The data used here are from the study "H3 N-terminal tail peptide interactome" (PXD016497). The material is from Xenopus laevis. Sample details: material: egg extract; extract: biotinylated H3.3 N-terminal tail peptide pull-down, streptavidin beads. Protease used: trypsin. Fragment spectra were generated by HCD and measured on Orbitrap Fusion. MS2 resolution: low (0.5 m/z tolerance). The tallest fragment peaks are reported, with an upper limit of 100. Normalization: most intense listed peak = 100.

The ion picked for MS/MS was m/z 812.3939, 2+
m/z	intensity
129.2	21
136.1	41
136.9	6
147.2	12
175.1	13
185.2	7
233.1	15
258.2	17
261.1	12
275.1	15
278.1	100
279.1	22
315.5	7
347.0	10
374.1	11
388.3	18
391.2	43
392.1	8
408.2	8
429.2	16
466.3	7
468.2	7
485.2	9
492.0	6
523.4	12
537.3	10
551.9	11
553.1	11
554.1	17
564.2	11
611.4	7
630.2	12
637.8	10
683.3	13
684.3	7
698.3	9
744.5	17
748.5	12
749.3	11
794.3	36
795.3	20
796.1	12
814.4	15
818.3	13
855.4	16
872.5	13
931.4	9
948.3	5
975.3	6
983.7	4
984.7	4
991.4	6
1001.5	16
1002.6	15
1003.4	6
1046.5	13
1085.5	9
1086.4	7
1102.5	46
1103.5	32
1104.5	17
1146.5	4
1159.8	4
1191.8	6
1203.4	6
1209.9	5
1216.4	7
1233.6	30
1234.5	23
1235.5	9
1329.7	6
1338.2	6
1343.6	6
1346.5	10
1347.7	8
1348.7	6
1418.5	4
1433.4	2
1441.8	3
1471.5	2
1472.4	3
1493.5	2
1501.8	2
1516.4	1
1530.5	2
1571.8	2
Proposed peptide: YNLMTEQNNGAIQK
Estimated probability: 99%
Alternative assignments: -
Chemical formula: C68H110N20O24S; Calculated mass: 1622.7723 Da; Error: +0.6 ppm; Explained intensity: 47%
Identified fragments:
mz,ion
129.2,y1-H2O
147.2,y1
258.2,y2-NH3
261.1,b2-NH3
275.1,y2
278.1,b2
374.1,b3-NH3
388.3,y3
391.2,b3
392.1,b3 13C
551.9,y10++
630.2,y6
744.5,y7
855.4,y8-NH3
872.5,y8
1001.5,y9
1085.5,y10-NH3
1086.4,y10-NH3 13C
1102.5,y10
1103.5,y10 13C
1233.6,y11
1234.5,y11 13C
1329.7,y12-NH3
1346.5,y12
1347.7,y12 13C